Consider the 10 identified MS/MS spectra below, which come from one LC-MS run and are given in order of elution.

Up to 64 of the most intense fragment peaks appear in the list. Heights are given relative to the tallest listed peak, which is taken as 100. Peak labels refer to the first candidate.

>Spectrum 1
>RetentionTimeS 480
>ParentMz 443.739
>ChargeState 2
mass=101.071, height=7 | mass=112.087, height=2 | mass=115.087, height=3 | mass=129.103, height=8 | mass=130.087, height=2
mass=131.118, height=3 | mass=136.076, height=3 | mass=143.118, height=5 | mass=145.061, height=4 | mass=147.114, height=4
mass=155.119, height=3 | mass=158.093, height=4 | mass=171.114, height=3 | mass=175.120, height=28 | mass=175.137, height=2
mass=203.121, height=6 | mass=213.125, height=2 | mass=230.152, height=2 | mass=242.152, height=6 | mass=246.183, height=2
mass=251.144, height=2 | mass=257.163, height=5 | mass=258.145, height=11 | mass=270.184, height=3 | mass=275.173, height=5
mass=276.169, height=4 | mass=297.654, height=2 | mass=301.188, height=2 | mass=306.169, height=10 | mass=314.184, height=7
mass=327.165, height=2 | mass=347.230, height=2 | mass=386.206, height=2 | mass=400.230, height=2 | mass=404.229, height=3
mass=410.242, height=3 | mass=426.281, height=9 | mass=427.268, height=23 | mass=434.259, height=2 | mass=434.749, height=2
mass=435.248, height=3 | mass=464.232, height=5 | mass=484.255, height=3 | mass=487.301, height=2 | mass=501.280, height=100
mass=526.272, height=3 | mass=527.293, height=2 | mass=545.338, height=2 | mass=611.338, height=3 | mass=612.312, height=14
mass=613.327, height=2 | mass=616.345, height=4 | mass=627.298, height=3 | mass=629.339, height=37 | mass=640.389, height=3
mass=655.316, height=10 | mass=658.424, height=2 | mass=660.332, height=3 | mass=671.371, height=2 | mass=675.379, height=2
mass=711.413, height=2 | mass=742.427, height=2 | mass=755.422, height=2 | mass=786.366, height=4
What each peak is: 101.071 = Imm-Q, 112.087 = Imm-R-NH3, 143.118 = int. GI-CO, 145.061 = b(2), 158.093 = y(1)-NH3, 171.114 = int. GI, 175.120 = y(1), 230.152 = a(3), 242.152 = int. IQ, 251.144 = y(4)++, 258.145 = b(3), 276.169 = y(2), 306.169 = y(5)-H2O++, 386.206 = b(4), 400.230 = y(7)++, 404.229 = y(3), 484.255 = y(4)-NH3, 501.280 = y(4), 611.338 = y(5)-H2O, 612.312 = y(5)-NH3, 629.339 = y(5), 742.427 = y(6)
Suggested sequence: SGIQPQTR
Confidence in the match: very likely

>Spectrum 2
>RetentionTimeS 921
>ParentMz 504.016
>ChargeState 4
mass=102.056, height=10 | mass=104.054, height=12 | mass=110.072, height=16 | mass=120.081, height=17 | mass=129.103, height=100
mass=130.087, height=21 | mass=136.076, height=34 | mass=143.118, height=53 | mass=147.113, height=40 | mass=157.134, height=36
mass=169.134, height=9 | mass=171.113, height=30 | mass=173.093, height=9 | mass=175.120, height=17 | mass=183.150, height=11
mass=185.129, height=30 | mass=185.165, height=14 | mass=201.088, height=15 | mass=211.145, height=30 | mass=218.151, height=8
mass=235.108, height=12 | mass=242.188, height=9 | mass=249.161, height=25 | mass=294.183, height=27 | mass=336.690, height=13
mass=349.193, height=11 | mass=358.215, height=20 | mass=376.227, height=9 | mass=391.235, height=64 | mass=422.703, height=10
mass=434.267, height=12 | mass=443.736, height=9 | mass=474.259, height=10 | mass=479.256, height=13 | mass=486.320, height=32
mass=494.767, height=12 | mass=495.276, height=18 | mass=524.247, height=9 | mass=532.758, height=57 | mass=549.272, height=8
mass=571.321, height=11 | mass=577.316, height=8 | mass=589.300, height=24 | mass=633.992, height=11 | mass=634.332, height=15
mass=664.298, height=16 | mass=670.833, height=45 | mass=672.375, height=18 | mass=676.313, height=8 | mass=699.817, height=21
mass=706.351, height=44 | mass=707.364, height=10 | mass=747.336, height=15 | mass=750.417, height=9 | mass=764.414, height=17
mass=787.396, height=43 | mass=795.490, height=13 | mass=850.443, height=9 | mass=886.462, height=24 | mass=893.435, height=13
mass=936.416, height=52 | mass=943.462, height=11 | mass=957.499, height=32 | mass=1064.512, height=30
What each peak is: 102.056 = Imm-E, 104.054 = Imm-M, 110.072 = Imm-H, 129.103 = y(1)-H2O, 130.087 = y(1)-NH3, 147.113 = y(1), 157.134 = a(2), 185.129 = b(2), 336.690 = y(6)++, 434.267 = y(4), 443.736 = y(8)++, 479.256 = y(9)++, 571.321 = y(5), 577.316 = y(11)++, 633.992 = y(18)+++, 634.332 = y(18)+++ M+1, 672.375 = y(6), 787.396 = y(7), 850.443 = y(16)++, 886.462 = y(8), 957.499 = y(9)
Suggested sequence: IAEMAKESPVAVDTHSTVK
Confidence in the match: near certain

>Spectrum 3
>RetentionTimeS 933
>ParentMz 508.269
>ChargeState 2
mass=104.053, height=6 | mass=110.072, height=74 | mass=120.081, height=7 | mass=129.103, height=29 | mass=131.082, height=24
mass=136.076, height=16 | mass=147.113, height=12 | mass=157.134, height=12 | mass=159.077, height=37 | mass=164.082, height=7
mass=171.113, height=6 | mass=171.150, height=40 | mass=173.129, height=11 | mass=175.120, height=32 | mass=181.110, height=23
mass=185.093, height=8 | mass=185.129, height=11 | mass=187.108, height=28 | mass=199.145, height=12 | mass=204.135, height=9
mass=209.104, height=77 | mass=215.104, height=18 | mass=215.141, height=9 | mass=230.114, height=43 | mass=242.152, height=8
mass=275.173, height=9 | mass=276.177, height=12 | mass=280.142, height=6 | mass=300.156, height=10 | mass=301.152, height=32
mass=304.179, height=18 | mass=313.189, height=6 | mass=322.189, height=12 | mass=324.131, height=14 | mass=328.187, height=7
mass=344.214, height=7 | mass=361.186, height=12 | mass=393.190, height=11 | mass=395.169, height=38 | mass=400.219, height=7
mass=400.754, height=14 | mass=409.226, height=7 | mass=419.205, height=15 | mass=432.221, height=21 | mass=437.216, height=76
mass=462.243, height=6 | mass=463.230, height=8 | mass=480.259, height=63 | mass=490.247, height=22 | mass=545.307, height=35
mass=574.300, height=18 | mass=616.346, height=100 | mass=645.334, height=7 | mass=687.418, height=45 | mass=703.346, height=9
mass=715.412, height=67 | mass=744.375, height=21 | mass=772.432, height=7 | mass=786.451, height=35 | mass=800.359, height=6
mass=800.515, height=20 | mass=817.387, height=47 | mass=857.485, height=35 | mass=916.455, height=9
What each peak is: 104.053 = Imm-M, 110.072 = Imm-H, 129.103 = y(1)-H2O, 131.082 = a(2), 147.113 = y(1), 159.077 = b(2), 744.375 = y(6)
Suggested sequence: ASLSEIHMK
Confidence in the match: very likely
Probably mixed in: SAAAVALAGER, 2+, precursor 508.28. Ions: 175.120 = y(1), 230.114 = b(3), 301.152 = b(4), 361.186 = y(3), 400.219 = b(5), 432.221 = y(4), 545.307 = y(5), 616.346 = y(6), 715.412 = y(7), 786.451 = y(8), 857.485 = y(9)

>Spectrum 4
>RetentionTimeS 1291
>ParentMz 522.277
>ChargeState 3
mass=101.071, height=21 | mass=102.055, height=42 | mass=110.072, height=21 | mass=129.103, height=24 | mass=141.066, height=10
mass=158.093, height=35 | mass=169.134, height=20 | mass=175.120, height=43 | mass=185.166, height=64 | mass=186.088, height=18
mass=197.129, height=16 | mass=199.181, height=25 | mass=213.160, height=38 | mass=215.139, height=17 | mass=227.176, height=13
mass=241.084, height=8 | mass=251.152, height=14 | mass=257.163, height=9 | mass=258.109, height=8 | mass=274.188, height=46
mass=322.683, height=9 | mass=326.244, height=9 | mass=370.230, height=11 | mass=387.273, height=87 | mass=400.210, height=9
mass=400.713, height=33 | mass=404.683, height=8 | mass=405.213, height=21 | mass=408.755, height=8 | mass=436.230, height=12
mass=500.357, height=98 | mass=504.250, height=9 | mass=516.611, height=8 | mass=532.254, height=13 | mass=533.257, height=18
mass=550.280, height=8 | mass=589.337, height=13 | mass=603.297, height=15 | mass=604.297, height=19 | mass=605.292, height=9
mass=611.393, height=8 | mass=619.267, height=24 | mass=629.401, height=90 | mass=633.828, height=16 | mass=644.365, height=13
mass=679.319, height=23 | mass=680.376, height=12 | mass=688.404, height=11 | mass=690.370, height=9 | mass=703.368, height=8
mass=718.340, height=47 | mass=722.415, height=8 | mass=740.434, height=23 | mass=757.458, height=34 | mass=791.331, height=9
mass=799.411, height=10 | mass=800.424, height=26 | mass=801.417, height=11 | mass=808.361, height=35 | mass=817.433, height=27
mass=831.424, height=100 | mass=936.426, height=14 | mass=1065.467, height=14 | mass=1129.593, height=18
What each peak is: 101.071 = Imm-Q, 102.055 = Imm-E, 110.072 = Imm-H, 158.093 = a(2), 175.120 = y(1), 185.166 = int. IV-CO, 186.088 = b(2), 199.181 = int. LI-CO, 213.160 = int. IV, 227.176 = int. LI, 251.152 = int. LH, 257.163 = y(2)-NH3, 258.109 = int. EQ, 274.188 = y(2), 326.244 = int. LIV, 370.230 = y(6)-H2O++, 387.273 = y(3), 404.683 = b(7)++, 436.230 = b(4), 500.357 = y(4), 550.280 = b(5), 611.393 = y(5)-H2O, 629.401 = y(5), 633.828 = y(10)++, 679.319 = b(6), 690.370 = y(11)++, 740.434 = y(6)-NH3, 757.458 = y(6), 791.331 = b(7)-NH3, 808.361 = b(7), 936.426 = b(8), 1065.467 = b(9), 1129.593 = y(9)
Suggested sequence: NALHNEEQELIVR
Confidence in the match: near certain

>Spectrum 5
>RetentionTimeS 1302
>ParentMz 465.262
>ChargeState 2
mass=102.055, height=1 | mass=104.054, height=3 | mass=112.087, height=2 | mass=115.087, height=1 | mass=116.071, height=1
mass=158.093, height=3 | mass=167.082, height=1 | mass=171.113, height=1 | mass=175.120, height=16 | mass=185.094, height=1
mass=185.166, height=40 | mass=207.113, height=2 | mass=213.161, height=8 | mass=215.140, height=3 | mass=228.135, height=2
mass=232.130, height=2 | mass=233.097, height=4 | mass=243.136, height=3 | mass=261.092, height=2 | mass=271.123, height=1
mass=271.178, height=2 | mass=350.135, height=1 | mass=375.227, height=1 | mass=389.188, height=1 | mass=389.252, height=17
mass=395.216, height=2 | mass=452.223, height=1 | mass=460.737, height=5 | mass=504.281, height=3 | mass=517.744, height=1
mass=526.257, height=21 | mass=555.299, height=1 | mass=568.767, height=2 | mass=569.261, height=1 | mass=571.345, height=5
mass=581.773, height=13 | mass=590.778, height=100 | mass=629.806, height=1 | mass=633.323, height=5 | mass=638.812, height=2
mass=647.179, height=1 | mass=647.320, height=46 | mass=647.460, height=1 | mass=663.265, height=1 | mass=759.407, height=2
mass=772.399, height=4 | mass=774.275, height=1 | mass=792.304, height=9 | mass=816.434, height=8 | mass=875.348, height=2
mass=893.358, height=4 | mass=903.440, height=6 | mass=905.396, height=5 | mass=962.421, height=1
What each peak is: 104.054 = Imm-M, 171.113 = b(2), 228.135 = b(3), 375.227 = y(3), 555.299 = b(6), 571.345 = y(5), 759.407 = y(7), 816.434 = y(8)
Suggested sequence: IGGMPVIDK
Confidence in the match: very likely

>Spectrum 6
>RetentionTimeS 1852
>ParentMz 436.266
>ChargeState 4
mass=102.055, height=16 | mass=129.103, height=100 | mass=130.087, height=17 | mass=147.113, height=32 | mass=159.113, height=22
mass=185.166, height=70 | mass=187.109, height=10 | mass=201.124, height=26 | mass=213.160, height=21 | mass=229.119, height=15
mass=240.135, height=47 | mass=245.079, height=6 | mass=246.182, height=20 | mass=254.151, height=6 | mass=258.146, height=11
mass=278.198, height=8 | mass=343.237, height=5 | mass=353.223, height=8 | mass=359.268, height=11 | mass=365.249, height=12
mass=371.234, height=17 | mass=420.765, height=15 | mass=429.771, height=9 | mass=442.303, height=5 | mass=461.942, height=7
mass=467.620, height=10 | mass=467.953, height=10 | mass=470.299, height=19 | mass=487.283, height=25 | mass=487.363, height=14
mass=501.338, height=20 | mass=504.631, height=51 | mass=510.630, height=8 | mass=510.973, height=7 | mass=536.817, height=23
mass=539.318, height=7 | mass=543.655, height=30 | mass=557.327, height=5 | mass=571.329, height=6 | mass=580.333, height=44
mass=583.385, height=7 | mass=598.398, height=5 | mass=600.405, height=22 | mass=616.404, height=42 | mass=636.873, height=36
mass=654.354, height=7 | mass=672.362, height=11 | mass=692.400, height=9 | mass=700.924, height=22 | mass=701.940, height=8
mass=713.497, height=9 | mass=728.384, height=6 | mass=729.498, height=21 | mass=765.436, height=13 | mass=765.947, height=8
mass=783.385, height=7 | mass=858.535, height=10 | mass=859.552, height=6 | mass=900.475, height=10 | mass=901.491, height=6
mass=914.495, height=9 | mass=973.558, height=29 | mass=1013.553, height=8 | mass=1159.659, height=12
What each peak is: 102.055 = Imm-E, 129.103 = y(1)-H2O, 130.087 = y(1)-NH3, 147.113 = y(1), 159.113 = int. SV-CO, 185.166 = a(2), 187.109 = int. SV, 201.124 = int. IS, 213.160 = b(2), 229.119 = int. VE, 240.135 = int. EK-H2O, 245.079 = int. DE, 246.182 = y(2), 258.146 = int. EK, 359.268 = y(3), 365.249 = y(6)++, 420.765 = y(7)-H2O++, 429.771 = y(7)++, 442.303 = a(4), 467.620 = y(12)+++, 467.953 = y(12)+++ M+1, 470.299 = b(4), 487.283 = y(8)++, 487.363 = y(4), 510.630 = y(13)+++, 536.817 = y(9)++, 543.655 = y(14)+++, 571.329 = y(10)-H2O++, 580.333 = y(10)++, 583.385 = b(5), 598.398 = y(5)-H2O, 616.404 = y(5), 636.873 = y(11)++, 692.400 = b(12)++, 700.924 = y(12)++, 729.498 = y(6), 765.436 = y(13)++, 858.535 = y(7), 973.558 = y(8), 1013.553 = b(9), 1159.659 = y(10)
Suggested sequence: LVEKISVDEIEKIVK
Confidence in the match: near certain

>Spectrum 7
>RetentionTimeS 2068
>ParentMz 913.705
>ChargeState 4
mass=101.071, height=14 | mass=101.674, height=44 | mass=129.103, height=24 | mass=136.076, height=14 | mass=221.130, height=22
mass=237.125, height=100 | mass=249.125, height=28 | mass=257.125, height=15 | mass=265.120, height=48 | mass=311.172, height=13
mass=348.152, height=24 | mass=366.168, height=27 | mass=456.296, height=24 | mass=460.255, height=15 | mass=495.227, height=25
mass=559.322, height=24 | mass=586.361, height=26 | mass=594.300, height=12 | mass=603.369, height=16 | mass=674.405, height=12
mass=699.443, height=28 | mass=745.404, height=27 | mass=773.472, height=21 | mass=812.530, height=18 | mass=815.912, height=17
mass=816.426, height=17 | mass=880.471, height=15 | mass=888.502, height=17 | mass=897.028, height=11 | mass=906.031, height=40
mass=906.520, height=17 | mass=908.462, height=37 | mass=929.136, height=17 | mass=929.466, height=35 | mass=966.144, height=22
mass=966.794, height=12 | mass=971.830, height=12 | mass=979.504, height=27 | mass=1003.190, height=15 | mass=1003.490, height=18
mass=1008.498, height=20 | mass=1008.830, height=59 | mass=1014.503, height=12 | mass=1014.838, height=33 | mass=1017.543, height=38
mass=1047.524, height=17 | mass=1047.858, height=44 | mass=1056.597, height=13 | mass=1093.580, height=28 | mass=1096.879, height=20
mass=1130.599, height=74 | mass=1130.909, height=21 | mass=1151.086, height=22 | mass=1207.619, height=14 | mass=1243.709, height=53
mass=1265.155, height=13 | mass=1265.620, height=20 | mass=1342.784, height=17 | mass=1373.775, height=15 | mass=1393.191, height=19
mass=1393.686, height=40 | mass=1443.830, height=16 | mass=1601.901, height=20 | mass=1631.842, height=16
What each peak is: 101.071 = Imm-Q, 136.076 = Imm-Y, 237.125 = a(2), 257.125 = int. QGA, 265.120 = b(2), 366.168 = b(3), 460.255 = y(4), 495.227 = b(4)-H2O, 559.322 = y(5), 594.300 = b(5)-H2O, 745.404 = y(6), 908.462 = y(7), 979.504 = y(8)
Suggested sequence: TYTFVQQGAQDIDTSTHKPGQGQALAYWVEVGR
Confidence in the match: very likely

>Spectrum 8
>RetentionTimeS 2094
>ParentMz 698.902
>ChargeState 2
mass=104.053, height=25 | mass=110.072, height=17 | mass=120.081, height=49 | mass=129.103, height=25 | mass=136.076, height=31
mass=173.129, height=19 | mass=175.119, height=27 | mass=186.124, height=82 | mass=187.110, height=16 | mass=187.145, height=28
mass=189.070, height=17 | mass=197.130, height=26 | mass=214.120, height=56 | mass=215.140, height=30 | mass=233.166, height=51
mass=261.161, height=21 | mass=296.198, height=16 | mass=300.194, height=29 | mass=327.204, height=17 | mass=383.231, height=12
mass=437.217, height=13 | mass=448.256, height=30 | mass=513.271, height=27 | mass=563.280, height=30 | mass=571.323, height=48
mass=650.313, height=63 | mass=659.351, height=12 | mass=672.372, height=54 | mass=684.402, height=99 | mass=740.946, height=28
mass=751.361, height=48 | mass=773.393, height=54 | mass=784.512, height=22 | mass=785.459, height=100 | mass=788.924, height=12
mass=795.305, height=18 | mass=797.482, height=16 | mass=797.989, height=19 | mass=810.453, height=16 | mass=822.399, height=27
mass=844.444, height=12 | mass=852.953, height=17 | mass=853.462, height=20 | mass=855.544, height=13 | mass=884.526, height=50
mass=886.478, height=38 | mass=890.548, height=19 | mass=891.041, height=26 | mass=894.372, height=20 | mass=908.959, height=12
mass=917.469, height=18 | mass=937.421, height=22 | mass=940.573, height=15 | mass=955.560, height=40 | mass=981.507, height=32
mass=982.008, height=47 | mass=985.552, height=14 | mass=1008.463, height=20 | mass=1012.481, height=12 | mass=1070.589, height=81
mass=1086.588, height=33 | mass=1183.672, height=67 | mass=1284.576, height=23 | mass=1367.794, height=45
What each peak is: 175.119 = y(1), 186.124 = a(2), 214.120 = b(2), 327.204 = b(3), 513.271 = b(5), 571.323 = y(5), 672.372 = y(6), 785.459 = y(7), 884.526 = y(8), 955.560 = y(9), 1070.589 = y(10), 1183.672 = y(11)
Suggested sequence: NVLDAVLTPVAER
Confidence in the match: near certain
Probably mixed in: LFEVAHIFEADATSDTTAR, 3+, precursor 698.68. Ions: 261.161 = b(2), 448.256 = y(4), 563.280 = y(5), 650.313 = y(6), 751.361 = y(7), 810.453 = b(7), 822.399 = y(8), 937.421 = y(9), 1008.463 = y(10), 1284.576 = y(12)

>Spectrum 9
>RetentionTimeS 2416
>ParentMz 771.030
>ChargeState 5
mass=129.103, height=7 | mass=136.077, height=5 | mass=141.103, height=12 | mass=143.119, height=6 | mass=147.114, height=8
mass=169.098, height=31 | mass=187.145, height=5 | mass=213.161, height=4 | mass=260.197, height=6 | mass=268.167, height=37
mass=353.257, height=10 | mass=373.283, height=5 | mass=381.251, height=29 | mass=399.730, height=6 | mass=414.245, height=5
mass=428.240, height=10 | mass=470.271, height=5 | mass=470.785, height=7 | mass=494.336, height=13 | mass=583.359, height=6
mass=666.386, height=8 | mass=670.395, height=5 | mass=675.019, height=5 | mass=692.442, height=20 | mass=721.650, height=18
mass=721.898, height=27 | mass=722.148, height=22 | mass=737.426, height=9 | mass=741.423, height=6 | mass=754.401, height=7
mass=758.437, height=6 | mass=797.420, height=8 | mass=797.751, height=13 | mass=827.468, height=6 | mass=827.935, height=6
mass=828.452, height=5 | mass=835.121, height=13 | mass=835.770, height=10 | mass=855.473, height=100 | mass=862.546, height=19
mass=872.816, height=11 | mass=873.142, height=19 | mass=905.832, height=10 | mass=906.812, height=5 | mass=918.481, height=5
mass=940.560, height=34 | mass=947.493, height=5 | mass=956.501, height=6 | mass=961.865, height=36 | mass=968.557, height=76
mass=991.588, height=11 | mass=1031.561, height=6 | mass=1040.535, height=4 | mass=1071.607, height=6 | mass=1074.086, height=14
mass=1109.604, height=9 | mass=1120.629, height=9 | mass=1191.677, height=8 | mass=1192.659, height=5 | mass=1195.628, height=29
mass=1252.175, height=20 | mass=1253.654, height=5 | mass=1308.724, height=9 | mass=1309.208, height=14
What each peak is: 129.103 = y(1)-H2O, 136.077 = Imm-Y, 141.103 = int. PA-CO, 147.114 = y(1), 169.098 = int. PA, 187.145 = y(3)++, 213.161 = int. VI, 260.197 = y(2), 268.167 = int. GIP, 373.283 = y(3), 381.251 = int. IPAV, 399.730 = b(8)++, 428.240 = b(9)++, 470.271 = b(4), 494.336 = int. PAVII, 583.359 = b(5), 666.386 = b(14)-NH3++, 670.395 = b(6), 692.442 = y(6), 741.423 = b(7), 797.420 = y(23)+++, 797.751 = y(23)+++ M+1, 835.121 = y(24)+++, 855.473 = b(9), 862.546 = y(8), 872.816 = y(25)+++, 905.832 = y(26)+++, 940.560 = a(10), 961.865 = y(28)+++, 968.557 = b(10), 991.588 = y(9), 1074.086 = y(20)++, 1109.604 = y(21)++, 1120.629 = y(10), 1191.677 = y(11), 1195.628 = y(23)++, 1252.175 = y(24)++, 1308.724 = y(25)++
Suggested sequence: AREILSAGGIPAVIIGDAPGIKDKDAMAEEGLGYVLIK
Confidence in the match: near certain

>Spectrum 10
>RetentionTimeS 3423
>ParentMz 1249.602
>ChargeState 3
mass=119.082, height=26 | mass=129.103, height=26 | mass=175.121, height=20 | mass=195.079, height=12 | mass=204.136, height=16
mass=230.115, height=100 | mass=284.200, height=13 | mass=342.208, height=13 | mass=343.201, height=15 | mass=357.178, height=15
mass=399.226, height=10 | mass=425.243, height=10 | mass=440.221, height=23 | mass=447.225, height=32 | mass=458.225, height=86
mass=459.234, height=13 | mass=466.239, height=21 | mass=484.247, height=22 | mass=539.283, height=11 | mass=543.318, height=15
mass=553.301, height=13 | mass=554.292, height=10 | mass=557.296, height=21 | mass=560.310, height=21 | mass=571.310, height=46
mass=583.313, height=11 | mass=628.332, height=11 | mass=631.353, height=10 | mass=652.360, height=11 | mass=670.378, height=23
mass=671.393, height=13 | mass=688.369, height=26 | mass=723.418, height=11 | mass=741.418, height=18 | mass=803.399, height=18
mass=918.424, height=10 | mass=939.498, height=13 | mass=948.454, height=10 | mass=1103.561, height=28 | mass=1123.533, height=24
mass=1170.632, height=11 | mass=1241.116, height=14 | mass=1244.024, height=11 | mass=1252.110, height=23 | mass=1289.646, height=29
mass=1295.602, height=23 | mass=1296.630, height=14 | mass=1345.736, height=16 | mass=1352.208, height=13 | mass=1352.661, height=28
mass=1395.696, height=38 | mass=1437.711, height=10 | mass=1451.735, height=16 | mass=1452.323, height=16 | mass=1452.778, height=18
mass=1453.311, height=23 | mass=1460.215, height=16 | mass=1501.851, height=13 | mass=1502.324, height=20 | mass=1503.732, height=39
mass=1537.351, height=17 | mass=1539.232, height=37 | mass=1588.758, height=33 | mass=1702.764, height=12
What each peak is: 129.103 = y(1)-H2O, 204.136 = y(2), 230.115 = b(2), 284.200 = int. IVA, 342.208 = int. IDI, 343.201 = b(3), 357.178 = int. QID, 399.226 = int. DIVA, 440.221 = b(4)-H2O, 447.225 = y(5), 458.225 = b(4), 543.318 = a(5), 553.301 = b(5)-H2O, 554.292 = b(5)-NH3, 560.310 = y(6), 571.310 = b(5), 631.353 = y(7), 652.360 = b(6)-H2O, 670.378 = b(6), 688.369 = y(8), 723.418 = b(7)-H2O, 741.418 = b(7), 803.399 = y(9), 918.424 = y(10), 939.498 = b(9)-H2O, 1103.561 = y(12), 1123.533 = y(21)++, 1252.110 = y(24)++, 1289.646 = y(13), 1295.602 = y(25)++, 1503.732 = y(15), 1539.232 = y(30)++, 1588.758 = y(31)++
Suggested sequence: TQIDIVASESLSGTVYFEMGDTIWGKDDGALGADGK
Confidence in the match: very likely

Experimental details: The study covers Nitratidesulfovibrio vulgaris str. Hildenborough and Methanococcus maripaludis S2. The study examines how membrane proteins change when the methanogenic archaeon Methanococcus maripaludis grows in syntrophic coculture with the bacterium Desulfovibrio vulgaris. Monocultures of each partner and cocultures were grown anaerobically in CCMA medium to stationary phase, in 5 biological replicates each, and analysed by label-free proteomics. Experimental condition: material: whole cells; medium: CCMA medium, anaerobic, 37 °C; time: stationary phase. Digested with trypsin. Acquired on Orbitrap Exploris 480 with HCD.